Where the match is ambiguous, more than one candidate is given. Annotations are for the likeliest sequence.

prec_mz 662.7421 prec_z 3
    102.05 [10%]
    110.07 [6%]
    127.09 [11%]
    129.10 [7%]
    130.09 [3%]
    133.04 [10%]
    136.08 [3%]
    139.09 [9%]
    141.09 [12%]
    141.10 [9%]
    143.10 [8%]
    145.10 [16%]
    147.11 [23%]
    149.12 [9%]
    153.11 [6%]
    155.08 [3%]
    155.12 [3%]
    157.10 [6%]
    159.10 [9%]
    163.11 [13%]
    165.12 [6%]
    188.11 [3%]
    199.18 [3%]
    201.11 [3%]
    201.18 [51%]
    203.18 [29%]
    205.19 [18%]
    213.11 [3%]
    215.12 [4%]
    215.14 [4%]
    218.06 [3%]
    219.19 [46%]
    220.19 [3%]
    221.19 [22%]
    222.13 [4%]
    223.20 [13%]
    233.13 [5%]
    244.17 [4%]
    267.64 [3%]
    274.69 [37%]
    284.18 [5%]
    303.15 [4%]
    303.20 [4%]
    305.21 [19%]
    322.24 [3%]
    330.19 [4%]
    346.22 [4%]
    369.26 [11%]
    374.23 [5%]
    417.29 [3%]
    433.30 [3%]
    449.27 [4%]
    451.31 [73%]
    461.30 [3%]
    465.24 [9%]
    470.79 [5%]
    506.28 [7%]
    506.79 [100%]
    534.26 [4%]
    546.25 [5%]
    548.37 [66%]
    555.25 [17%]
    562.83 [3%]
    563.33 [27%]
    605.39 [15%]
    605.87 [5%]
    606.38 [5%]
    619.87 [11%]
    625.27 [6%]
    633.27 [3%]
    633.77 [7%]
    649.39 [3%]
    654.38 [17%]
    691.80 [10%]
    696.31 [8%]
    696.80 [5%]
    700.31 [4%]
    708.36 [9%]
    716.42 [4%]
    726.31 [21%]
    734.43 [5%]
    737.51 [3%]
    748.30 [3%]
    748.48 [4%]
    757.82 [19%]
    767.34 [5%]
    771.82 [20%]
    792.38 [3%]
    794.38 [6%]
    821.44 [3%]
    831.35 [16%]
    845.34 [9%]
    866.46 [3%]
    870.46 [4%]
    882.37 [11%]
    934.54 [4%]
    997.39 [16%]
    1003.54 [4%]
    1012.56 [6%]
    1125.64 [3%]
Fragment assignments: y1 451.31 | y2 548.37 | y2²⁺ 274.69 | y4 748.48 | b1 737.51 | b1²⁺ 369.26 | b2²⁺ 449.27 | b3 1012.56 | b3²⁺ 506.79 | b4²⁺ 563.33 | b5²⁺ 619.87 | y1-H2O 433.30 | b6-H2O²⁺ 654.38 | immonium C(cam) 133.04 | tag ion 305.21
Shortlist:
1. (+304.21)-K(+304.21)C(+57.02)DLISIPK(+304.21): 99%
PTMs: an iTRAQ 8-plex tag on the N-terminus, an iTRAQ 8-plex tag on K1, carbamidomethylation on C2 and an iTRAQ 8-plex tag on K9; Cleavages seen: 7 of 8; Neutral mass: 1985.204 Da; Order not fixed by the main ion series: S6-I7

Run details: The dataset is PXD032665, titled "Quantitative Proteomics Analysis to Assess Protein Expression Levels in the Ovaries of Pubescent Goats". Species: Capra hircus. Enzyme: trypsin. Mass spectrometer used: Q Exactive HF.